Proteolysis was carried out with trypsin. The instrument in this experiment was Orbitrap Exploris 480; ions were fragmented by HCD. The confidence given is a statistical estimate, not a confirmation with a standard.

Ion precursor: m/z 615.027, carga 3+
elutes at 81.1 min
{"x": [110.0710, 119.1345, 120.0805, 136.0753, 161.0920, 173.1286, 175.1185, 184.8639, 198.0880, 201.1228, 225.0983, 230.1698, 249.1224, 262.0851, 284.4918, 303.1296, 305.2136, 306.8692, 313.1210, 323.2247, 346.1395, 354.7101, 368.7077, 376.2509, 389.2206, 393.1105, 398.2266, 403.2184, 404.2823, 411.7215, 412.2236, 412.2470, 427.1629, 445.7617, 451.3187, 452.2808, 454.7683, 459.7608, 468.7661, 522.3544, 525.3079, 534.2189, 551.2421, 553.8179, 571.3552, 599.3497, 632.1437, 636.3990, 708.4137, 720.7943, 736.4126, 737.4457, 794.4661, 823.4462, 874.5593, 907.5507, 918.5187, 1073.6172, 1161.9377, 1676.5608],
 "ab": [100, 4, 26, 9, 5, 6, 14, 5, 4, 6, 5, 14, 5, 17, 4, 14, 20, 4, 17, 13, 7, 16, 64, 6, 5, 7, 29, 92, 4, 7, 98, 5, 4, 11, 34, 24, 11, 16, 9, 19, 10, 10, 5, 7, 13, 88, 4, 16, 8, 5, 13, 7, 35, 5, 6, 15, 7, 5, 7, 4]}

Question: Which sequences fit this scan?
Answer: [TMTpro]-FFHSLLGTNAK[TMTpro] (almost certain, 99%)

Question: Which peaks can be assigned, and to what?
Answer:
y1: 451.3187
y2: 522.3544
y3: 636.3990
y4: 737.4457
y5: 794.4661
y6: 907.5507
b1: 452.2808
b2: 599.3497
b3: 736.4126
b3^2: 368.7077
b4: 823.4462
b4^2: 412.2236
b5^2: 468.7661
b6^2: 525.3079
b7^2: 553.8179
y5-17^2: 389.2206
y6-17^2: 445.7617
b4-18^2: 403.2184
b5-18: 918.5187
b5-18^2: 459.7608
a2: 571.3552
a3: 708.4137
int. SL-28: 173.1286
int. SL: 201.1228
int. HS: 225.0983
imm. H: 110.0710
imm. F: 120.0805
cleaved tag: 305.2136

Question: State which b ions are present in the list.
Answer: b1, b2, b3, b4, b5, b6 and b7.

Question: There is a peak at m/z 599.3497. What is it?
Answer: What appears at m/z 599.3497 is b2, namely the first 2 residues (FF), charge 1+.